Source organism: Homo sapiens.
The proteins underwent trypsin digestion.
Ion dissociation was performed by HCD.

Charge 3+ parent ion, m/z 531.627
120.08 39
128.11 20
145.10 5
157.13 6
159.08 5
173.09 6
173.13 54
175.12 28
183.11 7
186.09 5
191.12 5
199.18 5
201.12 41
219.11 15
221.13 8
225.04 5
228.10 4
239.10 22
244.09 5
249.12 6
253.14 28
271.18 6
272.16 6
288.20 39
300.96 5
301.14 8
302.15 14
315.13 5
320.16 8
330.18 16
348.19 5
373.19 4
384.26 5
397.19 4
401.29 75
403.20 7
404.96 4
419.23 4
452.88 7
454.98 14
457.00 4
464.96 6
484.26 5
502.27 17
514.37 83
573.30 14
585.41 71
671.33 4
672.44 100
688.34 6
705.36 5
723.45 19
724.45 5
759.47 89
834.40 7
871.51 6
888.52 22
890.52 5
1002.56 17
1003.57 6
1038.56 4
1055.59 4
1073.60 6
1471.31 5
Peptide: VTFATANESSALLIR (99%)
Mods: none
Chemical formula: C70H117N19O23
Intensity explained: 80%
Backbone bonds with an ion: 13 of 14
From protein: PX domain-containing protein kinase-like protein (PXK, Q7Z7A4)
Precursor neutral mass: 1591.859 Da
Peak identities:
120.08 39 imm(F)
128.11 20 n/a
145.10 5 AT-CO internal
157.13 6 n/a
159.08 5 SA internal
173.09 6 AT internal
173.13 54 a2
175.12 28 y1
183.11 7 b2-H2O
186.09 5 AN internal
191.12 5 FA-CO internal
199.18 5 n/a
201.12 41 b2
219.11 15 FA internal
221.13 8 TF-CO internal
225.04 5 n/a
228.10 4 n/a
239.10 22 n/a
244.09 5 NE internal
249.12 6 TF internal
253.14 28 n/a
271.18 6 y2-NH3
272.16 6 SAL internal
288.20 39 y2
300.96 5 n/a
301.14 8 n/a
302.15 14 TFA-H2O internal
315.13 5 ANE internal
320.16 8 TFA internal
330.18 16 b3-H2O
348.19 5 b3
373.19 4 n/a
384.26 5 y3-NH3
397.19 4 n/a
401.29 75 y3
403.20 7 n/a
404.96 4 n/a
419.23 4 b4
452.88 7 n/a
454.98 14 n/a
457.00 4 n/a
464.96 6 n/a
484.26 5 n/a
502.27 17 b5-H2O
514.37 83 y4
573.30 14 b6-H2O
585.41 71 y5
671.33 4 n/a
672.44 100 y6
688.34 6 n/a
705.36 5 b7
723.45 19 n/a
724.45 5 n/a
759.47 89 y7
834.40 7 b8
871.51 6 n/a
888.52 22 y8
890.52 5 n/a
1002.56 17 y9
1003.57 6 n/a
1038.56 4 n/a
1055.59 4 y10-H2O
1073.60 6 y10
1471.31 5 n/a